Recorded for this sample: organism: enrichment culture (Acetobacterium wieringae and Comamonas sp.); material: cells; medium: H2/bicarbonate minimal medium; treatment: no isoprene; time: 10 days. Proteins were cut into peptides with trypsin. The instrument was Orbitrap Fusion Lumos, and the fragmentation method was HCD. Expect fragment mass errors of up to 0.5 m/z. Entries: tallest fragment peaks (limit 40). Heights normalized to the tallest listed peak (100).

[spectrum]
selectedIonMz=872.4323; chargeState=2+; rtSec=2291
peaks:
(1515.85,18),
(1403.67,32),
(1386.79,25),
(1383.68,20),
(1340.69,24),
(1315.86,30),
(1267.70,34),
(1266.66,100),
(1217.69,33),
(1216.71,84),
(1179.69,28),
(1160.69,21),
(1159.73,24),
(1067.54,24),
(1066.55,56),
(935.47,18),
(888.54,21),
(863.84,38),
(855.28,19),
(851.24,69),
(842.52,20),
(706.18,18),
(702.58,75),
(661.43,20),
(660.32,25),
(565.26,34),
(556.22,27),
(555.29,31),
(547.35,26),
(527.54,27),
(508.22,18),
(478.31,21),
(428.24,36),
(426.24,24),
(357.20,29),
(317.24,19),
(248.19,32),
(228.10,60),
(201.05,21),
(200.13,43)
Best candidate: [+43.0058]-LALHSIMENTDDITK (medium, 65%); none of these (very low, 35%)
Annotated peaks:
ion	m/z
y2	248.19
y8	935.47
y9	1066.55
y10	1179.69
y11	1266.66
y12	1403.67
y12++	702.58
b2	228.10
b4	478.31
b5	565.26
b12	1383.68
y12-NH3	1386.79
b5-H2O	547.35
b6-H2O	660.32
a2	200.13
precursor-H2O++	863.84
y9 isotope	1067.54
y11 isotope	1267.70